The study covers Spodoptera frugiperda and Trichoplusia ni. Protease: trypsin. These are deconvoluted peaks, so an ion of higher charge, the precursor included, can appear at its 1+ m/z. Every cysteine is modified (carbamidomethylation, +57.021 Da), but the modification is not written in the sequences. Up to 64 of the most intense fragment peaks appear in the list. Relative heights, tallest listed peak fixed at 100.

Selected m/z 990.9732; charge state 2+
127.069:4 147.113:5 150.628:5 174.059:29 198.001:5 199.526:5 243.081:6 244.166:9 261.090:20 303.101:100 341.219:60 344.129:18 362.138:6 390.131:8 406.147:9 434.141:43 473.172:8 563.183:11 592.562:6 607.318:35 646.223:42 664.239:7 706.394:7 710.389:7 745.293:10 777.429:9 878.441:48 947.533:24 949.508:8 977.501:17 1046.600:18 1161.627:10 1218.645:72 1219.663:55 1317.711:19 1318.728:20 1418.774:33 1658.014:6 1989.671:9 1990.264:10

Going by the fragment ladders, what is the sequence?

Precursor m/z 990.9732, charge 2+, neutral mass 1979.932 Da.

y series, read from the C-terminus, beginning at water plus a proton (19.018):
y1 147.113: +128.095 = K
y2 244.166: +97.053 = P
y3 341.219: +97.053 = P
y5 607.318: +266.099 = a gap that fits E + H (order open)
y7 777.429: +170.111 = a gap that fits A + V, or G + L/I (order open)
y9 947.533: +170.104 = a gap that fits A + V, or G + L/I (order open)
y10 1046.600: +99.067 = V
y11 1161.627: +115.027 = D
y12 1218.645: +57.018 = G
y13 1317.711: +99.066 = V
y14 1418.774: +101.063 = T
Beyond the last y ion, up to the whole peptide (MH+): 562.17 = an unassigned stretch

Take a proton (1.007) as the start and read the b series from the N-terminus:
b1 174.059: +173.052 = M with the terminal +42.01
b2 303.101: +129.042 = E
b3 434.141: +131.040 = M
b4 563.183: +129.042 = E
b5 664.239: +101.056 = T

Reading, N- to C-terminus: [Acetyl]-MEMETVGDV[170.104 Da][170.111 Da][266.099 Da]PPK (unresolved stretches are given as masses).

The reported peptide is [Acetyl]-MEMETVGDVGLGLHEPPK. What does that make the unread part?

Gap 170.104 -> GL (170.106)
Gap 170.111 -> GL (170.106)
Gap 266.099 -> HE (266.102)
Whole peptide: calculated 1979.933 Da, measured 1979.932.

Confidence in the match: firm, 99%
Peak labels: y1 at 147.113, b1 at 174.059, int EM-H2O at 243.081, y2 at 244.166, int EM at 261.090, b2 at 303.101, y3 at 341.219, int MET-H2O at 344.129, int MET at 362.138, int EME at 390.131, a3 at 406.147, b3 at 434.141, b4 at 563.183, y5 at 607.318, b5-H2O at 646.223, b5 at 664.239, b6-H2O at 745.293, y7 at 777.429, y9 at 947.533, y10 at 1046.600, y11 at 1161.627, y12 at 1218.645, y13 at 1317.711, y14 at 1418.774